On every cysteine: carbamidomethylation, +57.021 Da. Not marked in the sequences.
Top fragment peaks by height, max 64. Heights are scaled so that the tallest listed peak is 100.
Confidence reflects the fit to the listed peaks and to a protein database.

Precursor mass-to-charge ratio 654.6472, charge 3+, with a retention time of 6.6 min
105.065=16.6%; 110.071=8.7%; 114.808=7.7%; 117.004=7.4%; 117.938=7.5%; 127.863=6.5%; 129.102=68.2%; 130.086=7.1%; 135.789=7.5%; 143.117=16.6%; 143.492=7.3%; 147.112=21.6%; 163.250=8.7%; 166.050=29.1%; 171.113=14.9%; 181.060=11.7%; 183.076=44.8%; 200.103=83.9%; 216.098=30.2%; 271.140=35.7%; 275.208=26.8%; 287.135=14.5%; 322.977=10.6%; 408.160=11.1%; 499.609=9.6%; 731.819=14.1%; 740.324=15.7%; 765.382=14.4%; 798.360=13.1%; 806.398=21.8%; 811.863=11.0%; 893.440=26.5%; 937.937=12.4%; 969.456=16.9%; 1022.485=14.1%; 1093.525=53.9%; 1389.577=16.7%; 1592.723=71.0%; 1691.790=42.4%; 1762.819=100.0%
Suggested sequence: AQAVLEEDHYGMEDVKK 99%
Mods: none
Formula: C84H132N22O30S
Share of listed intensity explained: 64%
Cleavages seen: 8 of 16
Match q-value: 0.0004
Precursor neutral mass: 1960.920 Da
Residues the ladder does not order: A1-Q2, E6-H9, G11-V15
Assigned peaks: y1 = 147.11, y2 = 275.21, y7 = 806.40, y8 = 969.46, y12^2 = 740.32, y13 = 1592.72, y14 = 1691.79, y15 = 1762.82, b2 = 200.10, b3 = 271.14, y1-H2O = 129.10, y1-NH3 = 130.09, y12-NH3^2 = 731.82, b2-NH3 = 183.08, internal AV-CO = 143.12, internal AV = 171.11, imm(H) = 110.07

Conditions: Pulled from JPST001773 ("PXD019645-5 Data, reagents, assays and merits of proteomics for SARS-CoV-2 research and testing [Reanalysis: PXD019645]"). enzyme=trypsin. The instrument used was Orbitrap Fusion Lumos.